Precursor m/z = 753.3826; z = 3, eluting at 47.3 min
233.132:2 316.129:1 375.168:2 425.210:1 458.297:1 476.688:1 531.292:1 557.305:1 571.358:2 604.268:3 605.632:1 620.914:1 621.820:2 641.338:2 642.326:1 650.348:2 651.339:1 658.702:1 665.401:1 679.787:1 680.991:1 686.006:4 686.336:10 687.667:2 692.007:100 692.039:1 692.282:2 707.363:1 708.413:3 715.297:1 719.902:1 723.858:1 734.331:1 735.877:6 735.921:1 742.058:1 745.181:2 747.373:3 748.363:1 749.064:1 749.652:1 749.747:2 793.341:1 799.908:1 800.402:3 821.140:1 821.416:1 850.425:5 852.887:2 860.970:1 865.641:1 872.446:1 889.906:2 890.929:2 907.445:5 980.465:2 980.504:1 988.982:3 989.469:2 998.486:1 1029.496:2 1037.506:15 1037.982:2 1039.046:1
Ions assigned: 571.358 [y5+], 708.413 [y6+], 650.348 [y11++], 707.363 [y12++], 735.877 [y13++], 799.908 [y14++], 850.425 [y15++], 907.445 [y16++], 988.982 [y17++], 1037.506 [y18++], 692.007 [y18+++], 641.338 [y11-H2O++], 980.465 [y17-NH3++], 642.326 [b6-H2O+], 747.373 [prec-H2O+++], 375.168 [internal PYN], 604.268 [internal PYNTQ], 800.402 [y14++ iso1]
Match: ALPYNTQGNSNNYLHLSVPR (confidence 0.99)
Mods: none
Theoretical neutral mass: 2257.1240 Da
Precursor error: +0.9 ppm
Explained intensity: 68%
Protein's organism: Bos taurus
Observed mass: 2257.126 Da
Peptide ends: one end was not made by the enzyme
Order not fixed by the main ion series: A1-L2, S10-L14, L16-R20

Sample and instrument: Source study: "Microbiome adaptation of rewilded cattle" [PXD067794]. Sample source (organism): Bos taurus. Sample details: material: feces; setting: rewilded free-ranging herd, forest and coastal foraging; extract: microbial cell protein, in-gel tryptic digest. Proteolytic enzyme: trypsin. What were the spectra measured on? timsTOF Pro.